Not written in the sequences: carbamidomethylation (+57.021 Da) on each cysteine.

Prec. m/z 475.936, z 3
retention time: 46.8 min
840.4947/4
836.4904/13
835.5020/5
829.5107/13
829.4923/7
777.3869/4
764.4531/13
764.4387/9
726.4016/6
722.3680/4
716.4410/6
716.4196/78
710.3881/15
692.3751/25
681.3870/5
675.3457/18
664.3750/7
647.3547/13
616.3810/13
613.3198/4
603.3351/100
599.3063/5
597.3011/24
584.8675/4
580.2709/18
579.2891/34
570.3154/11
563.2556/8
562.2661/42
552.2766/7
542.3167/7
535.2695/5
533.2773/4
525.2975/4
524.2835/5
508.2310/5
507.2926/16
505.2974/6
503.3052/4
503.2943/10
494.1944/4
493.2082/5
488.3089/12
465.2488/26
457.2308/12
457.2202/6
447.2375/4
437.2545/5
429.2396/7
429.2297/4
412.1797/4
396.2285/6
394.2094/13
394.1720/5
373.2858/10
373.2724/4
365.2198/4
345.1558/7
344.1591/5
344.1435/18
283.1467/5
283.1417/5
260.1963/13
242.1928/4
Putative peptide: EGKPANIIDN(+0.98)ILK
Assignment confidence: almost certain, 99%
Molecular formula: C63H108N16O21
Backbone bonds with an ion: 6 of 12
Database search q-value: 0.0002
Species: Chryseobacterium nematophagum
Measured neutral mass: 1424.786 Da
Residues the ladder does not order: E1-N6, L12-K13
Explained peaks: 260.1963 is y2, 283.1417 is PAN internal, 344.1435 is IDN(+0.98) internal, 373.2858 is y3, 394.2094 is b4-H2O, 396.2285 is PANI internal, 457.2308 is IIDN(+0.98) internal, 465.2488 is b5-H2O, 488.3089 is y4, 579.2891 is b6-H2O, 580.2709 is b6-NH3, 597.3011 is b6, 603.3351 is y5, 692.3751 is b7-H2O, 710.3881 is b7, 716.4196 is y6, 829.5107 is y7

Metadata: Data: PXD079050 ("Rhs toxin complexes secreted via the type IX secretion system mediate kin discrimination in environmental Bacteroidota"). The biological material was derived from Chryseobacterium nematophagum. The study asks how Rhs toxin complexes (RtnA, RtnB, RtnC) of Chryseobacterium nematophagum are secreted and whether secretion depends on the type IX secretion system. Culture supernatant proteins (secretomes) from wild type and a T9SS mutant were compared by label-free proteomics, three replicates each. The sample: material: culture supernatant (secreted proteins); genotype: wild type; time: overnight culture; extract: TCA precipitation. Protease: trypsin. Mass spectrometer used: timsTOF HT.